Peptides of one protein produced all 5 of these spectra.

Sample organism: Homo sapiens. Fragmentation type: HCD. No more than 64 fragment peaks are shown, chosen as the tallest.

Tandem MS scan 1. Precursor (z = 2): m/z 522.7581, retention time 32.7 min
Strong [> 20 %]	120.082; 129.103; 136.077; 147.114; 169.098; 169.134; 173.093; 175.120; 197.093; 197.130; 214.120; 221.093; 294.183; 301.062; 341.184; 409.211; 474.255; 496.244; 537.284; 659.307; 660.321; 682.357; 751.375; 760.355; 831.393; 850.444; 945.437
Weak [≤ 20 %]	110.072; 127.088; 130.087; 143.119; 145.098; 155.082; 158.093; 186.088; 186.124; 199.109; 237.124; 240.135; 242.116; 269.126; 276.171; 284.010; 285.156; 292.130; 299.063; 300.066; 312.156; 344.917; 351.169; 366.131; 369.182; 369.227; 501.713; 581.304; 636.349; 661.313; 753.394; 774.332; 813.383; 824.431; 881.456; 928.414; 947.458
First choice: VNATYSDFK - confident, 99%
Peak annotations: immonium F = 120.082, y_1-18 = 129.103, y_1-17 = 130.087, immonium Y = 136.077, AT-28 internal = 145.098, y_1 = 147.114, AT-18 internal = 155.082, NA-28 internal = 158.093, AT internal = 173.093, NA internal = 186.088, a_2 = 186.124, b_2-17 = 197.093, b_2 = 214.120, y_2-18 = 276.171, b_3 = 285.156, y_2 = 294.183, YSD internal = 366.131, b_4-17 = 369.182, y_3 = 409.211, y_4 = 496.244, y_5 = 659.307, y_6 = 760.355, y_7-18 = 813.383, y_7 = 831.393, y_8-17 = 928.414, y_8 = 945.437

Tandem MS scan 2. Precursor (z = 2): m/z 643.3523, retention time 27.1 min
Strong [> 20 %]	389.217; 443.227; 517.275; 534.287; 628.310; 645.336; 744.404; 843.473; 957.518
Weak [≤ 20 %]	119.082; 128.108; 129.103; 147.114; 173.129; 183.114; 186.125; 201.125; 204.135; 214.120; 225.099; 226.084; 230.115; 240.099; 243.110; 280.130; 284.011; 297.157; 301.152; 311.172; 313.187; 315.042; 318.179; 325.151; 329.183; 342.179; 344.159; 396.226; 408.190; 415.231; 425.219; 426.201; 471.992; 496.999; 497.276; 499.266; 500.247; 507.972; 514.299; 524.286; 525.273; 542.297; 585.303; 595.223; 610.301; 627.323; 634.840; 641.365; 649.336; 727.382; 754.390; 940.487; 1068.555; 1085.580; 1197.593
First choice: VTQNVVQQANGK - confident, 99%
Peak annotations: y_1-18 = 129.103, y_1 = 147.114, a_2 = 173.129, b_2-18 = 183.114, y_2-18 = 186.125, b_2 = 201.125, y_2 = 204.135, NV internal = 214.120, TQ internal = 230.115, QN internal = 243.110, y_3-17 = 301.152, b_3-18 = 311.172, NVV internal = 313.187, y_3 = 318.179, b_3 = 329.183, QNV internal = 342.179, TQN internal = 344.159, y_4 = 389.217, a_4 = 415.231, b_4-18 = 425.219, b_4-17 = 426.201, b_4 = 443.227, y_5-17 = 500.247, a_5 = 514.299, y_5 = 517.275, b_5-18 = 524.286, b_5-17 = 525.273, b_5 = 542.297, y_11-17(2+) = 585.303, y_6-17 = 628.310, precursor-17(2+) = 634.840, b_6 = 641.365, y_6 = 645.336, y_7-17 = 727.382, y_7 = 744.404, y_8 = 843.473, y_9-17 = 940.487, y_9 = 957.518, y_10-17 = 1068.555, y_10 = 1085.580

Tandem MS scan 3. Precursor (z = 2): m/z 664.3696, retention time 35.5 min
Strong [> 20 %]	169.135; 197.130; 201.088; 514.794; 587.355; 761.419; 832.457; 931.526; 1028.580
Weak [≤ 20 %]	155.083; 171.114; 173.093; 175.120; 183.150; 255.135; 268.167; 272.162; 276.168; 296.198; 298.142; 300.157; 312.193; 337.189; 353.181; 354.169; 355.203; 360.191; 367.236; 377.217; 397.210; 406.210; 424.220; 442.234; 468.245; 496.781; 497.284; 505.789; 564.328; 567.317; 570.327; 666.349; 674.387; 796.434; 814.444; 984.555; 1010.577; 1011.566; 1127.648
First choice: AEVPVASSPITTR - confident, 99%
Peak annotations: VP-28 internal = 169.135, VA internal = 171.114, a_2 = 173.093, y_1 = 175.120, VP internal = 197.130, b_2 = 201.088, PVA internal = 268.167, a_3 = 272.162, y_2 = 276.168, VPV internal = 296.198, b_3 = 300.157, PIT internal = 312.193, PVAS internal = 355.203, y_3-17 = 360.191, VPVA internal = 367.236, y_3 = 377.217, b_4 = 397.210, PVASS internal = 442.234, y_10-18(2+) = 505.789, y_10(2+) = 514.794, y_11(2+) = 564.328, b_6 = 567.317, y_5-17 = 570.327, y_5 = 587.355, y_6 = 674.387, y_7 = 761.419, y_8-18 = 814.444, y_8 = 832.457, y_9 = 931.526, y_10-18 = 1010.577, y_10 = 1028.580, y_11 = 1127.648

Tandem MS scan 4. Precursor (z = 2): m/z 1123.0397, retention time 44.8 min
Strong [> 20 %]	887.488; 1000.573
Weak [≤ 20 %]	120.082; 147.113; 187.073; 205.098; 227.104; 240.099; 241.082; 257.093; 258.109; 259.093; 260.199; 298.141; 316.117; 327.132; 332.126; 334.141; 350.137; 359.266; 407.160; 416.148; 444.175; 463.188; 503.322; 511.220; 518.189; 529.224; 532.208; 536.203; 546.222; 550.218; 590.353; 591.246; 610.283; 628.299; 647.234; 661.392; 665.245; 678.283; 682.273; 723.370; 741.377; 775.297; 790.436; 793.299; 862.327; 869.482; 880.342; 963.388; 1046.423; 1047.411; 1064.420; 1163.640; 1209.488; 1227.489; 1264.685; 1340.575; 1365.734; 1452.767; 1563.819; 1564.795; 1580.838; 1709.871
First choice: DSFGEEQSTTYLPEASGSVLK - confident, 99%
Peak annotations: immonium F = 120.082, y_1 = 147.113, GE internal = 187.073, FG internal = 205.098, PE internal = 227.104, EQ-18 internal = 240.099, EE-18 internal = 241.082, EQ internal = 258.109, EE internal = 259.093, y_2 = 260.199, PEA internal = 298.141, GEE internal = 316.117, b_3-18 = 332.126, FGE internal = 334.141, b_3 = 350.137, y_3 = 359.266, b_4 = 407.160, GEEQ internal = 444.175, FGEE internal = 463.188, y_5 = 503.322, b_5-18 = 518.189, b_5 = 536.203, y_6 = 590.353, b_6-18 = 647.234, y_7 = 661.392, b_6 = 665.245, b_7-18 = 775.297, y_8 = 790.436, b_7 = 793.299, b_8-18 = 862.327, y_9-18 = 869.482, b_8 = 880.342, y_9 = 887.488, y_10 = 1000.573, b_10-18 = 1064.420, y_11 = 1163.640, b_11-18 = 1227.489, y_12 = 1264.685, b_12-18 = 1340.575, y_13 = 1365.734, y_14 = 1452.767, y_15 = 1580.838, y_16 = 1709.871

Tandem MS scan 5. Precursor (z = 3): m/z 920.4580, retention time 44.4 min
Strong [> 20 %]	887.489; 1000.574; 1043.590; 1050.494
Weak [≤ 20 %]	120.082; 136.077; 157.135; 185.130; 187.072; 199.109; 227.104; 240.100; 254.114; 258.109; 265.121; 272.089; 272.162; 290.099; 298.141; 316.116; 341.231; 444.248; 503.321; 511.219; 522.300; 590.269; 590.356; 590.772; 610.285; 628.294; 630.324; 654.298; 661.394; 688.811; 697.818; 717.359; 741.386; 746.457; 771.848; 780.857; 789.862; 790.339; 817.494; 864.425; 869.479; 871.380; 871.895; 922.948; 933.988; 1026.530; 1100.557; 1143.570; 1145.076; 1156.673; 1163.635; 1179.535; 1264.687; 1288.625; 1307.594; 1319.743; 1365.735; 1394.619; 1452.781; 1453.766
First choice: RALSSDSFGEEQSTTYLPEASGSVLK - confident, 99%
Peak annotations: immonium F = 120.082, immonium Y = 136.077, AL-28 internal = 157.135, AL internal = 185.130, GE internal = 187.072, PE-28 internal = 199.109, PE internal = 227.104, EQ-18 internal = 240.100, EQ internal = 258.109, TY internal = 265.121, SSD-18 internal = 272.089, ALS internal = 272.162, SSD internal = 290.099, PEA internal = 298.141, GEE internal = 316.116, b_3 = 341.231, y_9(2+) = 444.248, y_5 = 503.321, b_11(2+) = 590.269, y_6 = 590.356, b_11(2+)+i = 590.772, b_6 = 630.324, b_12(2+) = 654.298, y_7 = 661.394, b_13-18(2+) = 688.811, b_13(2+) = 697.818, b_7 = 717.359, b_15-18(2+) = 789.862, b_8 = 864.425, y_9-18 = 869.479, y_9 = 887.489, y_10 = 1000.574, b_10 = 1050.494, y_11 = 1163.635, b_11 = 1179.535, y_12 = 1264.687, b_12 = 1307.594, y_13 = 1365.735, b_13 = 1394.619, y_14 = 1452.781

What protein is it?
Cell division cycle protein 20 homolog B (CDC20B, Q86Y33).

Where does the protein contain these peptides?
VNATYSDFK (47-55), AEVPVASSPITTR (64-76), RALSSDSFGEEQSTTYLPEASGSVLK (83-108), DSFGEEQSTTYLPEASGSVLK (88-108), VTQNVVQQANGK (170-181).

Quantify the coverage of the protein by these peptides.
In residues: 60 of 519, or 12%.